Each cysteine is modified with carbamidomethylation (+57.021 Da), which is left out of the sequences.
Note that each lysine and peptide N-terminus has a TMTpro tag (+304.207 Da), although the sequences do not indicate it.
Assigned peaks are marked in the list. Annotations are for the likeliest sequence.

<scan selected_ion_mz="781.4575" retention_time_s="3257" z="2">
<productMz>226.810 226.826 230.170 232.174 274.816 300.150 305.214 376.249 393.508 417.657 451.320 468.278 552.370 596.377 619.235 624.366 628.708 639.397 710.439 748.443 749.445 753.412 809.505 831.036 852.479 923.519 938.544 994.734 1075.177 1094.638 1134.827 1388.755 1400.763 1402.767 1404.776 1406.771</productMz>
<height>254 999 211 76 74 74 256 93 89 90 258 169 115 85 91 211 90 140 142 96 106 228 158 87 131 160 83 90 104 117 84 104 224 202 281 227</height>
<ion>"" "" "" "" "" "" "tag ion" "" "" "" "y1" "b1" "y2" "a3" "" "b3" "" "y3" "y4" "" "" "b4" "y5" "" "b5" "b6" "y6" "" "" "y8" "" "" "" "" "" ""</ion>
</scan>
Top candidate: YGVEVASTK
Match confidence: confident
Could also be: n/a
Chemical formula: C58[13C]14H118N12[15N]4O21
Precursor error: -0.3 ppm
Intensity explained: 38%
Cleavages seen: 7 of 8
Protein match: Major outer membrane protein (Bd0427, Q6MQN4)
Residues: 250-258
Protein's organism: Bdellovibrio bacteriovorus
Precursor neutral mass: 1560.900 Da
Termini: one end was not made by the enzyme

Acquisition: Digest: trypsin. Instrument: Orbitrap Fusion Lumos.